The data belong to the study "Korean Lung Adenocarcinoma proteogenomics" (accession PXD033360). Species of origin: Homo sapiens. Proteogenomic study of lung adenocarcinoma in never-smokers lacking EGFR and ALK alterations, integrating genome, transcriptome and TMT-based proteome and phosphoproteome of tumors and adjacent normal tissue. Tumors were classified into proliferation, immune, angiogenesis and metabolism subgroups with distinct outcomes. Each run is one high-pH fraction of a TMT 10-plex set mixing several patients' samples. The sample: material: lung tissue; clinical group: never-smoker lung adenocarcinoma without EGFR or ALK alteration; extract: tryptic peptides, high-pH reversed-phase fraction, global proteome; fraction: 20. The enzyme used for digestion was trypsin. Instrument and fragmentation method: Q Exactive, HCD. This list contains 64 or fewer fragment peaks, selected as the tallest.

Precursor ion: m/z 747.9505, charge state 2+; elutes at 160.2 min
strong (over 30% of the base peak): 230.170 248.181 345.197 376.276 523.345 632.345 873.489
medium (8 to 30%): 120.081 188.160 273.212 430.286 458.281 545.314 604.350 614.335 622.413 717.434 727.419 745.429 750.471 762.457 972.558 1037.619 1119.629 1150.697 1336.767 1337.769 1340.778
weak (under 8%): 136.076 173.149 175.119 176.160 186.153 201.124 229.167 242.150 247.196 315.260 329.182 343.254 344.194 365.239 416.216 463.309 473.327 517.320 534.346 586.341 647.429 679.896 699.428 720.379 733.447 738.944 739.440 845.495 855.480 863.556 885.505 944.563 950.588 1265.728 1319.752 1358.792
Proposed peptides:
1. [+229.1629]-DLSSLQVFK[+229.1629] (99%)
Modified residues: a TMT 6/10/11-plex tag on the N-terminus and a TMT 6/10/11-plex tag on K9
Chemical formula: C63[13C]8H117N13[15N]2O19
Theoretical neutral mass: 1493.8859 Da
Mass error: +0.3 ppm
Cleavages seen: 8 of 8
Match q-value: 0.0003
Protein's organism: Homo sapiens
Order taken from the database: none
Marked peaks:
* 120.081 = imm. F
* 201.124 = int(LS)
* 230.170 = cleaved tag
* 242.150 = int(LQ)
* 329.182 = int(SLQ)
* 345.197 = b1
* 376.276 = y1
* 416.216 = int(SSLQ)
* 430.286 = a2
* 458.281 = b2
* 517.320 = a3
* 523.345 = y2
* 545.314 = b3
* 604.350 = a4
* 614.335 = b4-H2O
* 622.413 = y3
* 632.345 = b4
* 717.434 = a5
* 727.419 = b5-H2O
* 733.447 = y4-NH3
* 738.944 = parent-H2O^2
* 739.440 = parent-NH3^2
* 745.429 = b5
* 750.471 = y4
* 845.495 = a6
* 855.480 = b6-H2O
* 863.556 = y5
* 873.489 = b6
* 944.563 = a7
* 950.588 = y6
* 972.558 = b7
* 1037.619 = y7
* 1119.629 = b8
* 1150.697 = y8